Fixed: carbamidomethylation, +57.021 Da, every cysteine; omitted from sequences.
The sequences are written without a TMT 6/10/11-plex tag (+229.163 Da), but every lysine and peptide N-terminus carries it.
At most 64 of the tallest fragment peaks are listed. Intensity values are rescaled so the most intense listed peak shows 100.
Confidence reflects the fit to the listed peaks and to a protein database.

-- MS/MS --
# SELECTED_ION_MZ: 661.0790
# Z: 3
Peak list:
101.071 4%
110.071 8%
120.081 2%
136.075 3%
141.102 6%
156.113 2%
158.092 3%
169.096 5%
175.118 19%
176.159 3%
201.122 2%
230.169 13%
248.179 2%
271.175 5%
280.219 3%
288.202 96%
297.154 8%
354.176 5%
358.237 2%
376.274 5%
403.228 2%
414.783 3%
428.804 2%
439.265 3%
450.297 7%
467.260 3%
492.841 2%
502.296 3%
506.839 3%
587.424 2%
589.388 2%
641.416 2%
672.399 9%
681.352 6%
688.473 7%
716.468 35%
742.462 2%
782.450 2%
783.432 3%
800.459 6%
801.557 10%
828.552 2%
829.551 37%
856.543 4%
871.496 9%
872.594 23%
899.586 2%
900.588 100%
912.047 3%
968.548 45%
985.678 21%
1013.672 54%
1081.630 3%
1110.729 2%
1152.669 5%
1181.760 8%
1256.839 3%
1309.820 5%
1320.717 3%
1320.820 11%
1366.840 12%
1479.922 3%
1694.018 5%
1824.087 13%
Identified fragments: 175.12 = y_1+, 288.20 = y_2+, 403.23 = y_3+, 502.30 = y_4+, 672.40 = y_6+, 800.46 = y_7+, 871.50 = y_8+, 968.55 = y_9+, 1081.63 = y_10+, 1152.67 = y_11+, 587.42 = b_1+, 716.47 = b_2+, 829.55 = b_3+, 900.59 = b_4+, 1013.67 = b_5+, 1110.73 = b_6+, 1181.76 = b_7+, 1309.82 = b_8+, 1366.84 = b_9+, 1479.92 = b_10+, 1694.02 = b_12+, 158.09 = y_1-NH3+, 271.18 = y_2-NH3+, 782.45 = y_7-H2O+, 783.43 = y_7-NH3+, 688.47 = a_2+, 801.56 = a_3+, 872.59 = a_4+, 985.68 = a_5+, 141.10 = int PA-CO, 169.10 = int PA, 297.15 = int PAQ, 354.18 = int PAQG, 467.26 = int PAQGI, 101.07 = immonium Q, 230.17 = intact tag
Interpretation: KEIAIPAQGIVDIR
Estimated probability: 99%
Formula: C84[13C]8H159N21[15N]2O24
Explained intensity: 85%
Taxon: Nematostella vectensis
Residues the ladder does not order: none

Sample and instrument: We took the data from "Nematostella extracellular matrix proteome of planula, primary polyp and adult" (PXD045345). Species of origin: Nematostella vectensis. Recorded for this sample: material: decellularized mesoglea (extracellular matrix). Enzymatic digestion was performed using trypsin. The instrument in this experiment was Q Exactive.